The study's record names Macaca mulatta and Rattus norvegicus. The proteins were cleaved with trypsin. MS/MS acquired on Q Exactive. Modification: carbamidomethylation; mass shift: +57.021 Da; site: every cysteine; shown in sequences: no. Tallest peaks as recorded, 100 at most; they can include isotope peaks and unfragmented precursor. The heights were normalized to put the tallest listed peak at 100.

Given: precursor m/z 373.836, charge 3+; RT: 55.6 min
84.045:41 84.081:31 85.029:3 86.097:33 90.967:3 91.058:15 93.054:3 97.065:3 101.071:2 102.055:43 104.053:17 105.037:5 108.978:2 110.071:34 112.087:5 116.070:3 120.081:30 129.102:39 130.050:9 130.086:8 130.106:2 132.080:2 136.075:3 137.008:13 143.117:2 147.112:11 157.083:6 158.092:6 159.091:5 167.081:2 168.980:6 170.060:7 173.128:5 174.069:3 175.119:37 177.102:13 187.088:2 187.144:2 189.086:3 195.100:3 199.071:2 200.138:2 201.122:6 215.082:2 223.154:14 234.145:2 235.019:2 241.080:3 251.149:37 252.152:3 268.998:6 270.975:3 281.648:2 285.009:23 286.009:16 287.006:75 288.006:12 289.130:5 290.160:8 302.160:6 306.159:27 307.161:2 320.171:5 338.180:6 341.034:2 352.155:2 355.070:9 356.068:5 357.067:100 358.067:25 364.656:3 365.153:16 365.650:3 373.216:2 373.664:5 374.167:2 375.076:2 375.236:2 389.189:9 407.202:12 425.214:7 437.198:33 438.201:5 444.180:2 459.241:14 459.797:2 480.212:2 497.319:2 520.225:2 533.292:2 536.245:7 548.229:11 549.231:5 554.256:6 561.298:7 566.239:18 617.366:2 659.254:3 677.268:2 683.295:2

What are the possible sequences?
HLSSEEMMR
Conf.: 99%

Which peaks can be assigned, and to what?
84.045 → imm. E-H2O
86.097 → imm. L/I
102.055 → imm. E
104.053 → imm. M
110.071 → imm. H
112.087 → imm. R-NH3
158.092 → y1-NH3
175.119 → y1
223.154 → a2
251.149 → b2
252.152 → b2 13C
289.130 → y2-NH3
306.159 → y2
307.161 → y2 13C
320.171 → b3-H2O
338.180 → b3
407.202 → b4-H2O
425.214 → b4
437.198 → y3
438.201 → y3 13C
536.245 → b5-H2O
548.229 → y4-H2O
549.231 → y4-H2O 13C
554.256 → b5
566.239 → y4
677.268 → y5-H2O
683.295 → b6

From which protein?
Transcription elongation factor A like 5 (TCEAL5, F6XD25, Macaca mulatta), residues 139 to 147 (shared; other genes: 5).